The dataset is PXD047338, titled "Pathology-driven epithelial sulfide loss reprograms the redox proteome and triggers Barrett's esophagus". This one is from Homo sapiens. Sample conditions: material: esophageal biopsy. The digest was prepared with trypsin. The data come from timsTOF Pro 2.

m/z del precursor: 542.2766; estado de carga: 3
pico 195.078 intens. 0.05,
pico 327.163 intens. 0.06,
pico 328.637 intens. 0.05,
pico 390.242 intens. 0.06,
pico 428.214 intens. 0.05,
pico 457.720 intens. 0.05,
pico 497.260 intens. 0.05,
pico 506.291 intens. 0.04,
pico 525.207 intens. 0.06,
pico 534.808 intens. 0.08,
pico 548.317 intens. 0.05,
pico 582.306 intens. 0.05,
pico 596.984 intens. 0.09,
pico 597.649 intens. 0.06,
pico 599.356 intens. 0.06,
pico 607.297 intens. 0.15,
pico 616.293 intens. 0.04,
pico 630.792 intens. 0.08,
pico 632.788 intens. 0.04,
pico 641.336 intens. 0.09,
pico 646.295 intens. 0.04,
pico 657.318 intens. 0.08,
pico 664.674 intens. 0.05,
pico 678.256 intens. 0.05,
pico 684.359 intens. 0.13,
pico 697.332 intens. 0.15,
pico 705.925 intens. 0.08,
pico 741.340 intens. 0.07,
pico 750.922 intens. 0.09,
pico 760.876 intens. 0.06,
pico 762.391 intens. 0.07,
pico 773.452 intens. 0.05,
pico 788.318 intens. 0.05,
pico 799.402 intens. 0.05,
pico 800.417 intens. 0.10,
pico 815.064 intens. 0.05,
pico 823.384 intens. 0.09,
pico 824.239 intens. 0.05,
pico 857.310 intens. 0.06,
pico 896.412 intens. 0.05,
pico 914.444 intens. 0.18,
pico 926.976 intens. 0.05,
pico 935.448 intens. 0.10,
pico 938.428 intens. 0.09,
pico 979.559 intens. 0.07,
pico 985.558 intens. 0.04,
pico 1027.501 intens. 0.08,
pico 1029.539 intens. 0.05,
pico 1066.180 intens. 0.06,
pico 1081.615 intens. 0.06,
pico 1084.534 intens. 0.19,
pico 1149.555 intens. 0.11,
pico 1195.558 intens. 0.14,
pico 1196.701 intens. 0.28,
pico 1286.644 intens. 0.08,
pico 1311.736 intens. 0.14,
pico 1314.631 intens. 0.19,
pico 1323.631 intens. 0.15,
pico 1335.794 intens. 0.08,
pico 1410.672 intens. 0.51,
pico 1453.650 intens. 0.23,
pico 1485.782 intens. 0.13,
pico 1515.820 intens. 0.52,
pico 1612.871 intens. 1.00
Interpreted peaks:
* 390.24 = y3+
* 684.36 = y5+
* 799.40 = y6+
* 457.72 = y7++
* 1027.50 = y8+
* 1084.53 = y9+
* 657.32 = y11++
* 1410.67 = y12+
* 762.39 = y13++
* 896.41 = y7-H2O+
* 1195.56 = y10-NH3+
* 697.33 = y12-NH3++
Rank 1: TLPTQGIDDFFKDK
Probability: 99%
Modifications: none; Monoisotopic mass: 1623.8144 Da; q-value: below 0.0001; Observed mass: 1623.808 Da